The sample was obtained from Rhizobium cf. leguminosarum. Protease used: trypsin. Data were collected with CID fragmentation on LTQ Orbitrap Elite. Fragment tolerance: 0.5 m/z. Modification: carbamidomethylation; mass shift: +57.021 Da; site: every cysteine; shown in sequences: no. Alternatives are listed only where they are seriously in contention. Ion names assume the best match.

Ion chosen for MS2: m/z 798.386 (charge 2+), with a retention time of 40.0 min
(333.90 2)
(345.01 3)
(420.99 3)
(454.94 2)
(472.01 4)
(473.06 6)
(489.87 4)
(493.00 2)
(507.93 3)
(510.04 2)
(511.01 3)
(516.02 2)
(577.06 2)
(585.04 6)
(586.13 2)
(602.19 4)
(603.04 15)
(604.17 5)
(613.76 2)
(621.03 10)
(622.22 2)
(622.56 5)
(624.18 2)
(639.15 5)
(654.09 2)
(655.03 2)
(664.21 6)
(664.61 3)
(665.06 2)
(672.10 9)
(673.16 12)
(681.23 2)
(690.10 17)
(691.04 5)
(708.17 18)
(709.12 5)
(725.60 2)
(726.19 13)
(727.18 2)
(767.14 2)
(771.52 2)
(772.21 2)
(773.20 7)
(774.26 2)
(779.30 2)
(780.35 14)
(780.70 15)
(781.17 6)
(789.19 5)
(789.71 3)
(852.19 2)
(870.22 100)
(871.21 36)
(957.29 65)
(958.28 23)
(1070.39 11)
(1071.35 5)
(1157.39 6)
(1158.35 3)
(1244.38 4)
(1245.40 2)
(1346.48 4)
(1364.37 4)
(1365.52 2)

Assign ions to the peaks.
[(345.01, "y3 +LGR"), (473.06, "y4 +Q"), (602.19, "y5 +E"), (773.20, "y7 +GN"), (870.22, "y8 +P"), (957.29, "y9 +S"), (1070.39, "y10 +L"), (1157.39, "y11 +S"), (1244.38, "y12 +S"), (673.16, "y13 2+ +T"), (639.15, "b6"), (726.19, "b7 +S"), (1364.37, "b13"), (585.04, "y5-NH3"), (420.99, "b4-H2O"), (621.03, "b6-H2O"), (708.17, "b7-H2O"), (1346.48, "b13-H2O"), (789.19, "p-H2O 2+"), (586.13, "y5-NH3 13C"), (622.22, "b6-H2O 13C"), (709.12, "b7-H2O 13C"), (727.18, "b7 13C"), (774.26, "y7 13C"), (871.21, "y8 13C"), (958.28, "y9 13C"), (1071.35, "y10 13C"), (1158.35, "y11 13C"), (1245.40, "y12 13C"), (1365.52, "b13 13C")]

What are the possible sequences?
  SYTSSLSPGNEQLGR	99%